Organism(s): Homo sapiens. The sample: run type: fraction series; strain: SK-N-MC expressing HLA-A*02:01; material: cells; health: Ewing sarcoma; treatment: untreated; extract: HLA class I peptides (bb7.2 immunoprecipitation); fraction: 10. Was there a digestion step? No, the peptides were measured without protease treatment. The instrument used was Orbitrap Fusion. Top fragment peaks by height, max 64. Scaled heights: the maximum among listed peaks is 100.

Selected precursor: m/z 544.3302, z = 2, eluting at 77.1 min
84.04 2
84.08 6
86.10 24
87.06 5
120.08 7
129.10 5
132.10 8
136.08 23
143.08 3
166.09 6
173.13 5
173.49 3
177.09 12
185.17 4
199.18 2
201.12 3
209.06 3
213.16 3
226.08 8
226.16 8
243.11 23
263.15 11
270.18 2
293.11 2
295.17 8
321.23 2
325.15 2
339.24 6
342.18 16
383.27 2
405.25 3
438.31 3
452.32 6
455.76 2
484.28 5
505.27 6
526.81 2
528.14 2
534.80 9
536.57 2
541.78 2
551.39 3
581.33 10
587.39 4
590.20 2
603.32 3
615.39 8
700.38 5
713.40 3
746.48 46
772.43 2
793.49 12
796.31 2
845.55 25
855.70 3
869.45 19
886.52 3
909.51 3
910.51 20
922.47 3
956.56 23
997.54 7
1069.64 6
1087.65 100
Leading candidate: NQVPKLLYL
P(correct): 0.95
Alternatives: none in contention
Formula: C52H86N12O13
Precursor mass error: +1.9 ppm
Share of listed intensity explained: 62%
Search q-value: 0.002
Protein match: RPA-related protein RADX (RADX, Q6NSI4)
Species: Homo sapiens
Neutral mass: 1086.646 Da
Peak assignments: 132.10 = y1+; 295.17 = y2+; 746.48 = y6+; 845.55 = y7+; 243.11 = b2+; 342.18 = b3+; 793.49 = b7+; 956.56 = b8+; 226.08 = b2-NH3+; 325.15 = b3-NH3+; 87.06 = a1+; 1087.65 = prec+; 339.24 = int PKL; 438.31 = int VPKL; 452.32 = int PKLL; 615.39 = int PKLLY; 84.04 = immonium Q-NH3; 84.08 = immonium K-NH3; 86.10 = immonium L/I; 136.08 = immonium Y
Likely co-fragmented peptide: VLYEPPPLSA/2 at m/z 543.30, with 177.09 = y2+; 213.16 = b2+; 484.28 = y5+; 505.27 = b4+; 581.33 = y6+; 909.51 = b8+